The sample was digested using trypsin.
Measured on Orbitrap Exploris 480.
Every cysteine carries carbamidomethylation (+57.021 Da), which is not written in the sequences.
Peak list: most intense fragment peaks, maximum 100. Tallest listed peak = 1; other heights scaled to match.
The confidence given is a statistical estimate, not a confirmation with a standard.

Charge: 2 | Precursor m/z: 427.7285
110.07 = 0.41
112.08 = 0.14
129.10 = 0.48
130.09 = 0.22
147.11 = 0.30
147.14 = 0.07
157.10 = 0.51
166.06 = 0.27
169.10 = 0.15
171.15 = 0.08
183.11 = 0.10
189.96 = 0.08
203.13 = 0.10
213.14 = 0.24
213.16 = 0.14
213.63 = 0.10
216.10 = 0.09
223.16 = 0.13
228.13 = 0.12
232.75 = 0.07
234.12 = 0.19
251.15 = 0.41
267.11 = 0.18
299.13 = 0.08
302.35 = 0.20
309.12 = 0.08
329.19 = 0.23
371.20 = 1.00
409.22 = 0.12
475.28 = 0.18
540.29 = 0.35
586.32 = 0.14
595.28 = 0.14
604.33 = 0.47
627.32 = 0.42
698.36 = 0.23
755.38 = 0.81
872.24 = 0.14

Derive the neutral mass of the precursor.
Take the m/z, subtract 1.00728, multiply what remains by 2, and you get 853.442 Da.

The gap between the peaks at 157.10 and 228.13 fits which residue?
The step is 71.03; alanine (A) has residue mass 71.04 and matches it.

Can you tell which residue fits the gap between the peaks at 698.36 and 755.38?
With a residue mass of 57.02, glycine (G) matches the gap of 57.02.

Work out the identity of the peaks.
129.10: a2+, 157.10: b2+, 213.63: y4++, 216.10: int GAS, 228.13: b3+, 329.19: y3+, 409.22: y4-NH3+, 540.29: y5+, 627.32: y6+, 698.36: y7+, 755.38: y8+

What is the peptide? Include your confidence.
VGASNPPGR
ID confidence: very strong, 99%

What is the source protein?
Large ribosomal subunit protein uL4m (YML6, P51998), residues 87 to 95.